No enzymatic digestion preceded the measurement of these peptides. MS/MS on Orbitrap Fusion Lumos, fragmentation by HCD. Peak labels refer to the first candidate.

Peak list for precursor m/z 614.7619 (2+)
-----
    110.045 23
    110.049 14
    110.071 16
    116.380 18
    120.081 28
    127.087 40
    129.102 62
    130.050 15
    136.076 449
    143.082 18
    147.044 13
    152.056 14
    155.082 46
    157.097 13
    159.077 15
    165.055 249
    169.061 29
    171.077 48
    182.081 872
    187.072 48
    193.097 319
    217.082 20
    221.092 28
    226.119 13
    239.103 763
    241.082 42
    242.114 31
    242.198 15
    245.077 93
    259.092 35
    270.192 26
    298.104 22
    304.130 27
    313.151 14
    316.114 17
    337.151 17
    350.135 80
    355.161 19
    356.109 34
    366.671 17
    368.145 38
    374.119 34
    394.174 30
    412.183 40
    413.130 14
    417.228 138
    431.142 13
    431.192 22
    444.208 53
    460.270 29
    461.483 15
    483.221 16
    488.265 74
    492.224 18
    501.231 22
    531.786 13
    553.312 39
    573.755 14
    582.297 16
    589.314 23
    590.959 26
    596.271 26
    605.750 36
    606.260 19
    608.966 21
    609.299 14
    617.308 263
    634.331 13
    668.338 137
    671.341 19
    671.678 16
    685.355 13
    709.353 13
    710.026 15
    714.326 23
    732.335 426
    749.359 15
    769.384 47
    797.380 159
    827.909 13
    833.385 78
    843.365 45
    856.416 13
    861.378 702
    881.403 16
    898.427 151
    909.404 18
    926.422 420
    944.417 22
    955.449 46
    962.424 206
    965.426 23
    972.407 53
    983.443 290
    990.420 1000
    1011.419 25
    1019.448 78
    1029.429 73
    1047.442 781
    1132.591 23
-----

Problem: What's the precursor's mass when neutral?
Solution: Multiplying (m/z − 1.00728) by 2 gives a neutral mass of 1227.509 Da.

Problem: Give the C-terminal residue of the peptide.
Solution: Tyrosine (Y)

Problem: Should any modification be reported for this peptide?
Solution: Yes, namely oxidation on M3.

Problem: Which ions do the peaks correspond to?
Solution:
- y1, 182.08
- y2, 239.10
- y3, 368.15
- b2, 270.19
- b3, 417.23
- b4, 488.27
- b5, 617.31
- b6, 732.34
- b6++, 366.67
- b7, 861.38
- b7++, 431.19
- b8, 990.42
- b9, 1047.44
- y2-H2O, 221.09
- y3-H2O, 350.14
- b5-CH4SO, 553.31
- b6-CH4SO, 668.34
- b6-H2O, 714.33
- b7-CH4SO, 797.38
- b7-H2O, 843.37
- b8-CH4SO, 926.42
- b8-H2O, 972.41
- b9-CH4SO, 983.44
- b9-H2O, 1029.43
- a2, 242.20
- a4, 460.27
- a5, 589.31
- a7, 833.39
- a8, 962.42
- a9, 1019.45
- parent-H2O++, 605.75
- internal EG-CO, 159.08
- internal EG-H2O, 169.06
- internal EG, 187.07
- internal ED-CO, 217.08
- internal EE-H2O, 241.08
- internal ED, 245.08
- internal EE, 259.09
- internal AED-H2O, 298.10
- internal AED, 316.11
- internal EDE-H2O, 356.11
- internal EDE, 374.12
- internal DEEG, 431.14
- imm(Y), 136.08

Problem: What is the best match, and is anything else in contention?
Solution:
- RLM(+15.99)AEDEEGY | 99%

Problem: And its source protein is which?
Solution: SWI/SNF-related matrix-associated actin-dependent regulator of chromatin subfamily A member 2 (SMARCA2, P51531), residues 505 to 514 (not unique: other genes encoding it, 1).

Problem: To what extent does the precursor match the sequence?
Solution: The calculated value is m/z 614.7612, and the resulting error is +1.2 ppm.